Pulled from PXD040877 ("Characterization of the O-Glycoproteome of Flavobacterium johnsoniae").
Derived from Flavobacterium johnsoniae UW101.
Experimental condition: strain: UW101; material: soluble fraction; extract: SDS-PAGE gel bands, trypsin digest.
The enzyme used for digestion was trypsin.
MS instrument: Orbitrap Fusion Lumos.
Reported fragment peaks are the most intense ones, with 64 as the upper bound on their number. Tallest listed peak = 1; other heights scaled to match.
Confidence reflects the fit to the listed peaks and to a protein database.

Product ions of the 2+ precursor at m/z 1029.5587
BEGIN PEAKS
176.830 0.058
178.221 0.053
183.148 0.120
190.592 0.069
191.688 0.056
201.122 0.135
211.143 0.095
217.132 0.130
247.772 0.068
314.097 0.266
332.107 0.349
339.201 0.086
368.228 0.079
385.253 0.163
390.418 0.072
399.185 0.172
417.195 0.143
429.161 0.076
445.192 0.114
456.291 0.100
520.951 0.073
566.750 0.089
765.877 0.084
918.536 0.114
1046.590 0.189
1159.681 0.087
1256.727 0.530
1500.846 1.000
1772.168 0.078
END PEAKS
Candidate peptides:
#1 ESDILPFPLQTTFIAPLR (99%)
Modifications: none
Protein match: Propionate 3-nitronate monooxygenase (Fjoh_3992, A5FCS2)
Location: 296-313
Protein's organism: Flavobacterium johnsoniae
Residues whose order the peaks leave open: E1-D3, P6-F7, T11-I14, P16-R18
Assignments:
- 183.15: int. LP-28
- 211.14: int. LP
- 314.10: b3-18
- 332.11: b3
- 339.20: int. PLQ
- 368.23: y3-17
- 385.25: y3
- 417.20: a4
- 445.19: b4
- 456.29: y4
- 918.54: y8
- 1046.59: y9
- 1159.68: y10
- 1256.73: y11
- 1500.85: y13